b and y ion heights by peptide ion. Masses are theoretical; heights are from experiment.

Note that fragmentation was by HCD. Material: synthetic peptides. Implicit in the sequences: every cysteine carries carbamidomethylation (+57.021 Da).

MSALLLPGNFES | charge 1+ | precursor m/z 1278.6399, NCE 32
• 290.117   8 "b3"
• 403.201   18 "b4"
• 516.285   16 "b5"
• 629.369   4 "b6"
• 650.278   100 "y6"
• 763.362   16 "y7"

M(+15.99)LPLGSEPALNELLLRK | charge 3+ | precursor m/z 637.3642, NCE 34
• 147.113   5 "y1"
• 261.127   37 "b2"
• 303.214   10 "y2"
• 321.737   1 "y5^2+"
• 358.180   8 "b3"
• 416.298   13 "y3"
• 443.279   6 "y7^2+"
• 471.264   2 "b4"
• 499.821   5 "y8^2+"
• 529.382   20 "y4"
• 583.866   52 "y10^2+"
• 642.466   19 "y5"
• 648.388   4 "y11^2+"
• 691.904   5 "y12^2+"
• 720.414   41 "y13^2+"
• 744.360   5 "b7"
• 771.509   12 "y6"
• 776.956   20 "y14^2+"
• 825.483   85 "y15^2+"
• 885.552   34 "y7"
• 912.450   3 "b9"
• 998.636   15 "y8"
• 1069.673   9 "y9"
• 1166.726   100 "y10"
• 1295.768   9 "y11"
• 1382.800   7 "y12"
• 1439.822   26 "y13"
• 1552.906   4 "y14"

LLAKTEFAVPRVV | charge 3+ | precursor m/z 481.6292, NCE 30
• 118.086   1 "y1"
• 227.175   8 "b2"
• 235.658   10 "y4^2+"
• 285.192   1 "y5^2+"
• 373.256   2 "y3"
• 402.237   2 "b7^2+"
• 437.755   1 "b8^2+"
• 470.309   100 "y4"
• 569.377   13 "y5"
• 573.338   5 "y10^2+"
• 608.856   13 "y11^2+"
• 640.414   14 "y6"
• 656.398   6 "b6"
• 665.398   6 "y12^2+"
• 787.482   7 "y7"
• 803.466   7 "b7"
• 874.503   16 "b8"
• 916.525   4 "y8"
• 1017.573   8 "y9"

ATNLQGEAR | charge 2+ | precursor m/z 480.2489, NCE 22
• 173.092   29 "b2"
• 175.119   9 "y1"
• 246.156   8 "y2"
• 287.135   35 "b3"
• 375.199   3 "y3"
• 394.206   38 "y7^2+"
• 400.219   31 "b4"
• 432.220   91 "y4"
• 444.730   20 "y8^2+"
• 528.278   13 "b5"
• 560.279   100 "y5"
• 673.363   39 "y6"
• 787.406   51 "y7"

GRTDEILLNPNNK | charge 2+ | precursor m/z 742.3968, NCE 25
• 147.113   4 "y1"
• 214.130   3 "b2"
• 261.156   16 "y2"
• 430.204   14 "b4"
• 472.251   55 "y4"
• 586.294   21 "y5"
• 672.331   8 "b6"
• 699.378   5 "y6"
• 785.415   16 "b7"
• 898.499   46 "b8"
• 1012.542   100 "b9"
• 1054.589   8 "y9"
• 1223.638   15 "b11"

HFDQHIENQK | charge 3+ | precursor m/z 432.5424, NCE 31
• 147.113   30 "y1"
• 195.111   4 "y3^2+"
• 275.171   12 "y2"
• 285.135   52 "b2"
• 333.143   97 "b5^2+"
• 384.704   19 "y6^2+"
• 389.214   28 "y3"
• 389.685   25 "b6^2+"
• 400.162   63 "b3"
• 448.733   5 "y7^2+"
• 454.206   45 "b7^2+"
• 506.246   7 "y8^2+"
• 511.228   36 "b8^2+"
• 518.257   49 "y4"
• 528.220   100 "b4"
• 575.257   5 "b9^2+"
• 579.781   11 "y9^2+"
• 631.341   47 "y5"
• 665.279   71 "b5"
• 768.400   11 "y6"
• 778.363   8 "b6"
• 907.406   4 "b7"
• 1021.449   3 "b8"

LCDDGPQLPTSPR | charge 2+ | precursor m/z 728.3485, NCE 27
• 272.172   11 "y2"
• 274.122   17 "b2"
• 359.204   6 "y3"
• 389.149   6 "b3"
• 448.253   3 "y8^2+"
• 460.251   2 "y4"
• 504.176   8 "b4"
• 557.304   100 "y5"
• 561.197   4 "b5"
• 670.388   14 "y6"
• 671.806   5 "y12^2+"
• 786.309   9 "b7"
• 798.447   2 "y7"
• 895.500   17 "y8"
• 899.393   14 "b8"
• 952.521   20 "y9"
• 1067.548   10 "y10"
• 1182.575   30 "y11"
• 1184.525   1 "b11"
• 1342.606   2 "y12"

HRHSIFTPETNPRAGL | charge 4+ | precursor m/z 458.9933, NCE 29
• 132.102   13 "y1"
• 189.123   3 "y2"
• 257.161   15 "y5^2+"
• 259.633   4 "b4^2+"
• 260.160   2 "y3"
• 294.167   5 "b2"
• 314.182   1 "y6^2+"
• 316.175   9 "b5^2+"
• 389.709   21 "b6^2+"
• 402.872   2 "b10^3+"
• 416.262   3 "y4"
• 431.226   51 "b3"
• 440.233   63 "b7^2+"
• 488.759   5 "b8^2+"
• 513.314   100 "y5"
• 518.258   2 "b4"
• 553.281   26 "b9^2+"
• 603.804   4 "b10^2+"
• 627.357   17 "y6"
• 631.342   9 "b5"
• 660.826   1 "b11^2+"
• 728.405   10 "y7"
• 778.411   6 "b6"
• 879.458   10 "b7"

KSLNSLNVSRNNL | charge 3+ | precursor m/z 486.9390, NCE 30
• 132.102   11 "y1"
• 216.134   2 "b2"
• 246.145   1 "y2"
• 265.650   3 "b5^2+"
• 322.192   3 "b6^2+"
• 329.218   4 "b3"
• 351.698   3 "y6^2+"
• 379.214   3 "b7^2+"
• 408.720   2 "y7^2+"
• 428.748   3 "b8^2+"
• 443.261   7 "b4"
• 516.289   13 "y4"
• 530.293   73 "b5"
• 550.315   3 "b10^2+"
• 603.321   100 "y5"
• 607.336   5 "b11^2+"
• 643.377   23 "b6"
• 664.357   28 "b12^2+"
• 665.857   9 "y12^2+"
• 702.389   39 "y6"
• 757.420   34 "b7"
• 816.432   76 "y7"
• 856.489   2 "b8"

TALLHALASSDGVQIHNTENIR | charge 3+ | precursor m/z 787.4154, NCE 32
• 173.092   29 "b2"
• 175.119   26 "y1"
• 266.148   10 "y4^2+"
• 286.176   46 "b3"
• 442.223   43 "y7^2+"
• 498.765   9 "y8^2+"
• 531.289   13 "y4"
• 536.319   26 "b5"
• 569.299   9 "b12^2+"
• 607.356   32 "b6"
• 632.336   27 "y5"
• 640.839   38 "y11^2+"
• 682.862   52 "b14^2+"
• 698.352   14 "y12^2+"
• 720.440   9 "b7"
• 746.379   67 "y6"
• 785.384   33 "y14^2+"
• 791.477   14 "b8"
• 820.903   39 "y15^2+"
• 877.445   60 "y16^2+"
• 883.438   100 "y7"
• 912.964   54 "y17^2+"
• 981.493   46 "y18^2+"
• 996.522   36 "y8"
• 1080.568   13 "b11"
• 1124.581   27 "y9"
• 1137.590   22 "b12"
• 1236.658   21 "b13"
• 1395.698   8 "y12"

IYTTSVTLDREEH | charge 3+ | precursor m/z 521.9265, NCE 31
• 156.077   59 "y1"
• 277.155   28 "b2"
• 285.119   7 "y2"
• 285.635   1 "y4^2+"
• 378.202   4 "b3"
• 399.691   1 "y6^2+"
• 414.162   2 "y3"
• 450.215   10 "y7^2+"
• 499.749   10 "y8^2+"
• 543.265   36 "y9^2+"
• 570.263   9 "y4"
• 593.789   36 "y10^2+"
• 644.312   100 "y11^2+"
• 685.290   14 "y5"
• 725.844   30 "y12^2+"
• 798.374   15 "y6"
• 899.422   44 "y7"
• 998.490   10 "y8"
• 1085.522   19 "y9"
• 1186.570   5 "y10"